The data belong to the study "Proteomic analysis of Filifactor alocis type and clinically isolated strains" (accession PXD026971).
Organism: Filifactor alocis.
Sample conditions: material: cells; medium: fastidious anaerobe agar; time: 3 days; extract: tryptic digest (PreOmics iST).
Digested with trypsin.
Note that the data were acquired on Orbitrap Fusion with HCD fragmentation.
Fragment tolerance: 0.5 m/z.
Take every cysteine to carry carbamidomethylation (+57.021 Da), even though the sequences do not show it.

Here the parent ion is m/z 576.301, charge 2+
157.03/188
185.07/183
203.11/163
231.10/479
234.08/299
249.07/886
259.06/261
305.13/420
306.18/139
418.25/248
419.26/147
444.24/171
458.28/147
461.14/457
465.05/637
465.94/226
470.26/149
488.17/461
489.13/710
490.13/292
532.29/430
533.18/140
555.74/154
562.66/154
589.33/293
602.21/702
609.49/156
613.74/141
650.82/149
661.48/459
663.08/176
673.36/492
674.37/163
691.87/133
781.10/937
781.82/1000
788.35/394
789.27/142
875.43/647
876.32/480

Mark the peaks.
y2 +SK at 234.08, y3 +A at 305.13, y4 +I at 418.25, y5 +A at 489.13, y6 +L at 602.21, y7 +A at 673.36, y8 +D at 788.35, y9 +S at 875.43, b2-H2O at 259.06, b4-H2O at 461.14, a2 at 249.07, y5 iso1 at 490.13, y7 iso1 at 674.37, y8 iso1 at 789.27

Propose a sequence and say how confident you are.
EFSDALAIASK
ID confidence: 0.99
Competing matches: n/a